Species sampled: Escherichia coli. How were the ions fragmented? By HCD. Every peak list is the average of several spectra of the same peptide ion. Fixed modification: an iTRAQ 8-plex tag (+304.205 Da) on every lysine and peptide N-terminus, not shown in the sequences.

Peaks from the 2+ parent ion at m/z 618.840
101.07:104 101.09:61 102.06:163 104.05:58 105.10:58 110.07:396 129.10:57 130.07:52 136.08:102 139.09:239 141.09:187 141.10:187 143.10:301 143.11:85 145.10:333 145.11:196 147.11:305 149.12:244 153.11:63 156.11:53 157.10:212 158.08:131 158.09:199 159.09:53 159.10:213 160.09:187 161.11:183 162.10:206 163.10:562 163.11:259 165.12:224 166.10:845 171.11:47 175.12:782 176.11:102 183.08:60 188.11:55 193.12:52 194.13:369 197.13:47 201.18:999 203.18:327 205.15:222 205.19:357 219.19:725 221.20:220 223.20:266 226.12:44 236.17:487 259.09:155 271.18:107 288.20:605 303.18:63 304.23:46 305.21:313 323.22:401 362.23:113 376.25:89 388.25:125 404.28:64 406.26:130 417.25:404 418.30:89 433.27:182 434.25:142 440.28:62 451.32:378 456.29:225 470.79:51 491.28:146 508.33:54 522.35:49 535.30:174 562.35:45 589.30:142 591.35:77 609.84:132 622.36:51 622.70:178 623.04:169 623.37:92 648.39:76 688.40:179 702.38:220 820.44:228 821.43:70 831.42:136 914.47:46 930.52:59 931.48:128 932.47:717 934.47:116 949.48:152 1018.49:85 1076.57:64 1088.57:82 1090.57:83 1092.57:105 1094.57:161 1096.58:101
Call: TELGDELR (almost certain, 99%)
Mods: only the fixed ones
Molecular formula: C45[13C]7H89N14[15N]O19
Protein: Tail-specific protease (prc, P23865)
Location: 98-105
Order not fixed by the main ion series: G4-D5
Explained peaks:
y1+ 175.12
y2+ 288.20
y3+ 417.25
y5+ 589.30
y6+ 702.38
y7+ 831.42
b1+ 406.26
b2+ 535.30
b3+ 648.39
b5+ 820.44
b6+ 949.48
y1-NH3+ 158.09
y2-NH3+ 271.18
b6-H2O+ 931.48
precursor-H2O++ 609.84
immonium E 102.06
intact tag 305.21
b5+ M+1 821.43